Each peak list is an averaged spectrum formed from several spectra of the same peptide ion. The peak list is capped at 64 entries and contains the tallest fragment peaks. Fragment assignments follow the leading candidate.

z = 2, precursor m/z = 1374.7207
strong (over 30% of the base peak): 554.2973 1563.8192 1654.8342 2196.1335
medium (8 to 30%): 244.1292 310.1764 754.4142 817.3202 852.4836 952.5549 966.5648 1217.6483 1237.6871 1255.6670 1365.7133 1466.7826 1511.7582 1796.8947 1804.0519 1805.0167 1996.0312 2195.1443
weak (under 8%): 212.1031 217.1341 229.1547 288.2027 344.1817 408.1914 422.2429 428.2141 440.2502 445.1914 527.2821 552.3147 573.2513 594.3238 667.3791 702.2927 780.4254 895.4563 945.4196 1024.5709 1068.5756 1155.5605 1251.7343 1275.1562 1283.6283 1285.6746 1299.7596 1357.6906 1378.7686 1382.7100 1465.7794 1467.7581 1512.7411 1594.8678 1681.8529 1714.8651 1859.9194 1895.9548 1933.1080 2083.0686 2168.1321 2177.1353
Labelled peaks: 310.18 y(2) | 554.30 y(4) | 667.38 y(5) | 754.41 y(6) | 952.55 y(8) | 1237.69 y(11) | 1465.78 y(13) | 1804.05 y(16) | 966.56 y(17)^2 | 445.19 b(4) | 573.25 b(5) | 702.29 b(6) | 817.32 b(7) | 945.42 b(8) | 1155.56 b(10) | 1283.63 b(11) | 1382.71 b(12) | 1511.76 b(13) | 1681.85 b(15) | 1796.89 b(16) | 1895.95 b(17) | 2195.14 b(20) | 2177.14 b(20)-H2O | 1255.67 a(11) | 1365.71 parent-H2O^2 | 244.13 internal DK | 408.19 internal PFY | 1466.78 y(13)+i | 1512.74 b(13)+i | 2196.13 b(20)+i
Match: SIDEQEDKPLKVEGIDVVSLPFYK
Confidence: 0.99
Modified residues: none
Formula: C125H198N28O41
Calculated mass: 2747.4269 Da
Bonds covered: 16 of 23
Protein match: tRNA sulfurtransferase (thiI, P77718)
Position in protein: 415-438

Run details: The sample under study is from Escherichia coli. Fragmentation: HCD.